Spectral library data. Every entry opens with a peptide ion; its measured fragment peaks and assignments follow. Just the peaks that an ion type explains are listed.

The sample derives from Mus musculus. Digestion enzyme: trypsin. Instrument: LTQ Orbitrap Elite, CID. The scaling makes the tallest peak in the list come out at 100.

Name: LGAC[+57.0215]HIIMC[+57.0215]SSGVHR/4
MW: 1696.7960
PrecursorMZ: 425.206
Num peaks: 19
171.112 3 b2
175.118 4 y1
278.154 4 y5²⁺
312.178 8 y2
312.667 7 y6-H2O²⁺
326.664 5 b6²⁺
383.204 8 b7²⁺
394.221 7 y3-NH3
401.684 5 y7²⁺
468.272 14 y4
486.222 5 y12³⁺
509.904 30 y13³⁺
523.748 20 y9²⁺
528.746 3 b9²⁺
528.911 100 y14³⁺
539.236 9 b5
555.294 5 y5
642.330 5 y6
652.324 4 b6
How sure: high, 99%